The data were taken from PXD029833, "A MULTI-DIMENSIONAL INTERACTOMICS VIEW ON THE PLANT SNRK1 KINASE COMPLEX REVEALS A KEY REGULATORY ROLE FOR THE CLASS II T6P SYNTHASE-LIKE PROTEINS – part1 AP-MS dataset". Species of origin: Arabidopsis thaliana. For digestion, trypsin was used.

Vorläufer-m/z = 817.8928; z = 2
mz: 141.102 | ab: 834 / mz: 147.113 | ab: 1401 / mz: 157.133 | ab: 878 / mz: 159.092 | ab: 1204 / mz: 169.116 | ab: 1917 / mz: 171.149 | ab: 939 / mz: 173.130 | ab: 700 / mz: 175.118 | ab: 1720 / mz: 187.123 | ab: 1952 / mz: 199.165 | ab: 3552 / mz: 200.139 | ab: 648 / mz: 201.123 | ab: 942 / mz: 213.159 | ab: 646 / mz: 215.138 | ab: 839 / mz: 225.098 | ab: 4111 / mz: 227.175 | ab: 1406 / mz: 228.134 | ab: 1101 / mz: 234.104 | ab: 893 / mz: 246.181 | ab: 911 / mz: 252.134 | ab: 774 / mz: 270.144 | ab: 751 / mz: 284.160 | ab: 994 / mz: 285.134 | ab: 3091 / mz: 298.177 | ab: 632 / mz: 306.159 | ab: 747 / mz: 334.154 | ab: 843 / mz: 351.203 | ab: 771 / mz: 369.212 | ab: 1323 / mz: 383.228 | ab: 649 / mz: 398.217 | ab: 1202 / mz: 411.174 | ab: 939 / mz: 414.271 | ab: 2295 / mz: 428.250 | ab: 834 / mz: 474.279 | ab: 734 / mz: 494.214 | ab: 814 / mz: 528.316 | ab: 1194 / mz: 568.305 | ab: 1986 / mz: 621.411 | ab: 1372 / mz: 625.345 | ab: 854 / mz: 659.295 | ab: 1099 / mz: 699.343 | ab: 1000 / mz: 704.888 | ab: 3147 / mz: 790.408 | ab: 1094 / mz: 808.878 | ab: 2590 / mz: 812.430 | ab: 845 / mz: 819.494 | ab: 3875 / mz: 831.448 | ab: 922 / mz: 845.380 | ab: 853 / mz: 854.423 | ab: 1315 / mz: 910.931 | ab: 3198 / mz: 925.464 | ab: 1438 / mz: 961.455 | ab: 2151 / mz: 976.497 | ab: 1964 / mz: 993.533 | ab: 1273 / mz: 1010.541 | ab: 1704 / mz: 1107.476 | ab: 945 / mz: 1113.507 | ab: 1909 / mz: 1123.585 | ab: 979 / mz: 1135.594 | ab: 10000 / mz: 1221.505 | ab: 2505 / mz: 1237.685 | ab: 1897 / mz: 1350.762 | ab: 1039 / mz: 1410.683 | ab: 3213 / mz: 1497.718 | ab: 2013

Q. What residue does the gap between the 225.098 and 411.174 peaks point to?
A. Spacing 186.076 -> tryptophan (W), residue mass 186.079.

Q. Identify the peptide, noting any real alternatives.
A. HSWTFWFDNPAVK (prob. 99%)

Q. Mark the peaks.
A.
| m/z | ion |
|---|---|
| 147.11 | y1 |
| 246.18 | y2 |
| 414.27 | y4 |
| 528.32 | y5 |
| 790.41 | y7 |
| 976.50 | y8 |
| 1410.68 | y11 |
| 1497.72 | y12 |
| 225.10 | b2 |
| 411.17 | b3 |
| 659.30 | b5 |
| 845.38 | b6 |
| 1107.48 | b8 |
| 1221.51 | b9 |
| 494.21 | b4-H2O |
| 808.88 | precursor-H2O 2+ |
| 159.09 | immonium W |

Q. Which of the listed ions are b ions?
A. b2, b3, b5, b6, b8 and b9.

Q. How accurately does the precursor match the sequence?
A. The mass error is +2.0 ppm, as the calculated m/z is 817.8912.

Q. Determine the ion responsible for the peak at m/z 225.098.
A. The signal at m/z 225.098 is annotated b2: the first 2 residues (HS), charge 1+.

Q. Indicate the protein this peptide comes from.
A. Eukaryotic translation initiation factor 4E-1 (EIF4E1, O23252), residues 64 to 76 (shared; other genes: 2).